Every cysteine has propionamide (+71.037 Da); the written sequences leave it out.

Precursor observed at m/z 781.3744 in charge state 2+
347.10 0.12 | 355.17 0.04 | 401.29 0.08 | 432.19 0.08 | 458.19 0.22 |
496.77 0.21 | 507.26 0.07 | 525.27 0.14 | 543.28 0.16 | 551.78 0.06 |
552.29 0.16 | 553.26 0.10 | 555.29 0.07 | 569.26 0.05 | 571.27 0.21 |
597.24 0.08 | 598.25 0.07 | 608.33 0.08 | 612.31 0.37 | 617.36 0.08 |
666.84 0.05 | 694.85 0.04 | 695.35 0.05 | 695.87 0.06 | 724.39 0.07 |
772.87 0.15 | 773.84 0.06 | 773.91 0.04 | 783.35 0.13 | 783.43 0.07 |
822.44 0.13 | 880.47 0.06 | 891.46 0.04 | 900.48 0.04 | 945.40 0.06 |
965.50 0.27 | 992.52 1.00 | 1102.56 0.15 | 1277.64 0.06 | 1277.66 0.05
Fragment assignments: 347.10 -> b3; 401.29 -> y3; 543.28 -> y9-NH3^2; 551.78 -> y9^2; 597.24 -> b5; 608.33 -> y10^2; 617.36 -> y5; 772.87 -> prec-NH3^2; 891.46 -> y7-NH3; 945.40 -> b8; 965.50 -> y8; 1102.56 -> y9
Shortlist:
1) CGDIHGQYTDLLR (confidence 0.85)
2) something unlisted (confidence 0.15)
Formula: C66H104N20O22S; Theoretical neutral mass: 1560.7355 Da; Intensity explained: 26%; Cleavages seen: 5 of 12; From protein: Serine/threonine-protein phosphatase PP1-beta catalytic subunit (PPP1CB, P62140); Neutral mass: 1560.734 Da; Peptide ends: one end was not made by the enzyme; Order taken from the database: C1-D3, G6-Y8, T9-D10, L11-R13

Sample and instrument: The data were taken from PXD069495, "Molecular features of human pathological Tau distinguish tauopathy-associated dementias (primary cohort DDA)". Source organism: Homo sapiens. The digesting enzyme was trypsin. Which instrument? timsTOF Pro.